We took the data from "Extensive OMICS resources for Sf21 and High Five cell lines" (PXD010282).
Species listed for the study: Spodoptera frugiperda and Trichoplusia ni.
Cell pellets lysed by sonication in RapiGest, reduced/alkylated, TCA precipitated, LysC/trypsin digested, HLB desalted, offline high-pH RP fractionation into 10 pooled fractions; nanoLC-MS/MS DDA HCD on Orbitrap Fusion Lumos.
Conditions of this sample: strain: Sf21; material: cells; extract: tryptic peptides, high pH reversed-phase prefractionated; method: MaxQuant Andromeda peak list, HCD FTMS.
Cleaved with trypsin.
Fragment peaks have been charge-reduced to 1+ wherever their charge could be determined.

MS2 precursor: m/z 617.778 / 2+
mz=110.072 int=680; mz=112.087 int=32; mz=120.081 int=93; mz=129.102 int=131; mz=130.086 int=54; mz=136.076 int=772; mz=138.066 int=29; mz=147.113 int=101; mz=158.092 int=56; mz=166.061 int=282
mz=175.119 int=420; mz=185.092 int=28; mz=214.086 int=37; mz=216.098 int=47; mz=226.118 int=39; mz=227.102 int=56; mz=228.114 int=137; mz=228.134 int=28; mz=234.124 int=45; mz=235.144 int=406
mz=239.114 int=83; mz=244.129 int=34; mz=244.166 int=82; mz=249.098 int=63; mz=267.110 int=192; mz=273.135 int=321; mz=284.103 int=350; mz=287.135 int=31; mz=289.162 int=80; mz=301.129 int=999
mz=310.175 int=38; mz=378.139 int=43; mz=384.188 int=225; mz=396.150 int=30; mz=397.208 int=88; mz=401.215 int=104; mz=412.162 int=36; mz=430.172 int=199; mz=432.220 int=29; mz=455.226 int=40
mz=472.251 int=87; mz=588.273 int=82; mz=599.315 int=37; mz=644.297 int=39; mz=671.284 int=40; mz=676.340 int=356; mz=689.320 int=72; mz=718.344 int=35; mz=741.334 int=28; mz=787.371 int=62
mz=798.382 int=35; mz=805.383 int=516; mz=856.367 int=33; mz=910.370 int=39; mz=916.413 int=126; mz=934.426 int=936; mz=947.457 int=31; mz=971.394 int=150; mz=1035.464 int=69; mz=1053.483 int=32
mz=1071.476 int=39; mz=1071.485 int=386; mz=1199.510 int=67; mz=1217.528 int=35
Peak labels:
ion	m/z
y1	175.119
y3	401.215
y4	472.251
y6	676.340
y7	805.383
y8	934.426
y9	1071.485
b2	301.129
b3	430.172
y1-NH3	158.092
y2-NH3	287.135
y3-NH3	384.188
y4-NH3	455.226
y7-H2O	787.371
y8-H2O	916.413
y9-H2O	1053.483
b3-H2O	412.162
a2	273.135
int. PE	227.102
int. HE-CO	239.114
int. HE-H2O	249.098
int. HE	267.110
int. HEE-H2O	378.139
int. HEE	396.150
immonium H	110.072
immonium R-NH3	112.087
immonium F	120.081
immonium Y	136.076
Best candidate: YHEEGFAPER
How sure: confident
Chemical formula: C55H75N15O18
Monoisotopic mass: 1233.5415 Da
Bond coverage: 7 of 9
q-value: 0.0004
Measured neutral mass: 1233.541 Da
Residues whose order the peaks leave open: G5-F6, P8-E9